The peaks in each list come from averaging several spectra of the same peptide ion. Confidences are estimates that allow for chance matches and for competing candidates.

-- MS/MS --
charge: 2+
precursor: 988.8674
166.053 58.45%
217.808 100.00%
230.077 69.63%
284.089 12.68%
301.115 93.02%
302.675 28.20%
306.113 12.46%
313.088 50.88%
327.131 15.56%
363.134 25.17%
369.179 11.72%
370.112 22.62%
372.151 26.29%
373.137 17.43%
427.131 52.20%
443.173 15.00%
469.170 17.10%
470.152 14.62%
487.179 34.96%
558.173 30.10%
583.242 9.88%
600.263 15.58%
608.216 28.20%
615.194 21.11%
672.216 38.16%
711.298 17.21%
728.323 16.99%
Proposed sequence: NDAADLGAAGGM[+15.9949]GGMGGMGGM[+15.9949]M[+15.9949], 70%; NDAADLGAAGGMGGM[+15.9949]GGMGGM[+15.9949]M[+15.9949], 25%
Localization is not certain.
Protein match: Chaperonin GroEL (groEL, P0A6F5)
Species: Escherichia coli
Identified fragments for the leading candidate: 166.053 -> y1; 313.088 -> y2; 370.112 -> y3; 427.131 -> y4; 558.173 -> y5; 615.194 -> y6; 672.216 -> y7; 230.077 -> b2; 301.115 -> b3; 372.151 -> b4; 487.179 -> b5; 600.263 -> b6; 728.323 -> b8; 306.113 -> y3-CH4SO; 363.134 -> y4-CH4SO; 608.216 -> y7-CH4SO; 284.089 -> b3-NH3; 469.170 -> b5-H2O; 470.152 -> b5-NH3; 583.242 -> b6-NH3; 711.298 -> b8-NH3; 373.137 -> DAAD internal

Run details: Organism of origin: Escherichia coli. Fragmentation: HCD.